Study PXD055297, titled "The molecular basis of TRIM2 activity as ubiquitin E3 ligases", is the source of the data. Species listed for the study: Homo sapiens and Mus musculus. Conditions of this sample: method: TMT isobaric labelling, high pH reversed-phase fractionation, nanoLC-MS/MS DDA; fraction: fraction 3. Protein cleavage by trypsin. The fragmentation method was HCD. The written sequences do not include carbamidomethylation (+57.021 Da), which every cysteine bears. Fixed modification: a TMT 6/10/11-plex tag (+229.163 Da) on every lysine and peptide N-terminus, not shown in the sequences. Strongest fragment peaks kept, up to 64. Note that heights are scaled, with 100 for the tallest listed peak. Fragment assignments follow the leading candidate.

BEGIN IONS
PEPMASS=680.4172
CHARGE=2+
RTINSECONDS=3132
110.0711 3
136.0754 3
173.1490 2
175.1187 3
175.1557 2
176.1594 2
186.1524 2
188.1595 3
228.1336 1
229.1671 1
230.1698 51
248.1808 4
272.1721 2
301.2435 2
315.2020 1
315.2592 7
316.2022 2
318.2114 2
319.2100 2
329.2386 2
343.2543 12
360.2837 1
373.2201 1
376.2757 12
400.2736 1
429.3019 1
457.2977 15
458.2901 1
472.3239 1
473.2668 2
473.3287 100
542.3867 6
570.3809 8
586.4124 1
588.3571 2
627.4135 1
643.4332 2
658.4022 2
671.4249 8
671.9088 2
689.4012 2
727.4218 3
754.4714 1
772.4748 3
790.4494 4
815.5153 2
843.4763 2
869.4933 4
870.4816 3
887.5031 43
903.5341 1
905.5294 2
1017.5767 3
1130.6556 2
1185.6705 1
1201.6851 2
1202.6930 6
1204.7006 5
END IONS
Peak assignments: y1 = 376.2757 | y2 = 473.3287 | y3 = 588.3571 | y4 = 689.4012 | y5 = 790.4494 | y6 = 903.5341 | y7 = 1017.5767 | b1 = 343.2543 | b2 = 457.2977 | b3 = 570.3809 | b4 = 671.4249 | b5 = 772.4748 | b6 = 887.5031 | b5-H2O = 754.4714 | b6-H2O = 869.4933 | b6-NH3 = 870.4816 | a1 = 315.2592 | a2 = 429.3019 | a3 = 542.3867 | a4 = 643.4332 | prec-NH3++ = 671.9088 | internal NL = 228.1336 | whole tag = 230.1698
Match: LNLTTDPK
How sure: secure
Mods: only the fixed ones
Calculated mass: 1358.8175 Da
Error: +1.7 ppm
Share of listed intensity explained: 80%
Cleavages seen: 7 of 7